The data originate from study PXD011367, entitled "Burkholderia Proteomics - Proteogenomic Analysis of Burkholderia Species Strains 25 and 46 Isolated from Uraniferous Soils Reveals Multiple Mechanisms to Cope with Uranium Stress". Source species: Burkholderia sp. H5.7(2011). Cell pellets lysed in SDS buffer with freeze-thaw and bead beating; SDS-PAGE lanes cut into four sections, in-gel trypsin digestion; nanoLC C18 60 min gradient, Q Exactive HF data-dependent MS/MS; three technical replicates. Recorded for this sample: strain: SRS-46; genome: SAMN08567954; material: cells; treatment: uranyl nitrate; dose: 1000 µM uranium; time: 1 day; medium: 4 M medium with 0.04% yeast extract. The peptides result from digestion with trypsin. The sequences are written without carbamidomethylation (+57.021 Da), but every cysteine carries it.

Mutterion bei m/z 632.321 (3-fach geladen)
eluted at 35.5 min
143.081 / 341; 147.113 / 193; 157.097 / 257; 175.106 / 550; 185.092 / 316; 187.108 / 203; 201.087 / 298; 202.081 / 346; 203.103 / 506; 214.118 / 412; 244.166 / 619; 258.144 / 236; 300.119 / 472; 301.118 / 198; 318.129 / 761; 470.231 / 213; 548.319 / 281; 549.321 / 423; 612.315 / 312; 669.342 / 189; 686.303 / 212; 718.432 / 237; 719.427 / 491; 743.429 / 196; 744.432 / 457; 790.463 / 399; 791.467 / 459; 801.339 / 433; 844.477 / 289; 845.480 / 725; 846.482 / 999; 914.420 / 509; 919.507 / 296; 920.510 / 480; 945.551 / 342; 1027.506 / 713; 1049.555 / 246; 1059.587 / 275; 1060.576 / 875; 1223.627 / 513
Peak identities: 147.113 y1; 258.144 b3; 470.231 y4; 612.315 y11++; 669.342 y12++; 686.303 y6; 801.339 y7; 914.420 y8; 1027.506 y9; 1223.627 y11
ID: SGLSNVNPVLIDSEHDAK [99%]
Chemical formula: C80H131N23O30 | Theoretical neutral mass: 1893.9432 Da | Share of listed intensity explained: 22% | Backbone bonds with an ion: 9 of 17